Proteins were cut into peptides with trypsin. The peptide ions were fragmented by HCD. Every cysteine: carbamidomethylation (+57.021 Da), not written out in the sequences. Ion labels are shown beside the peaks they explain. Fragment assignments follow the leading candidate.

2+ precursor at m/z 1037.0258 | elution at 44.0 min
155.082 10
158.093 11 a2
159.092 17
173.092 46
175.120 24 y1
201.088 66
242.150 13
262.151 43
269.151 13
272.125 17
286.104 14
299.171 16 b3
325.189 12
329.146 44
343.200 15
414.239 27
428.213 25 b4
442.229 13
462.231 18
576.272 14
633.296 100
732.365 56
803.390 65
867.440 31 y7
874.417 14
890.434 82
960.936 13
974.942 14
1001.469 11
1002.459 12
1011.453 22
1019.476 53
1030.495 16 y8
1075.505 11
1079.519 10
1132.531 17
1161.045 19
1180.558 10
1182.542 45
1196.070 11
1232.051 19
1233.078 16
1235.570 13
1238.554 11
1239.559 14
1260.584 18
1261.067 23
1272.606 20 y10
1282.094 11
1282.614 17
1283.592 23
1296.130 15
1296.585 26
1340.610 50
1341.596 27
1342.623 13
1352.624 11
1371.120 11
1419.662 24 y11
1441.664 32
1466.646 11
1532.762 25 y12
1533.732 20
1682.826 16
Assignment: NALEILFNQYPGFYEVR
Confidence in the match: probable, 90%
Also possible: none close
Elemental formula: C98H141N23O27; Intensity explained: 12%; Observed mass: 2072.037 Da; Order not shown by the fragments: N1-L3, N8-Q9, P11-V16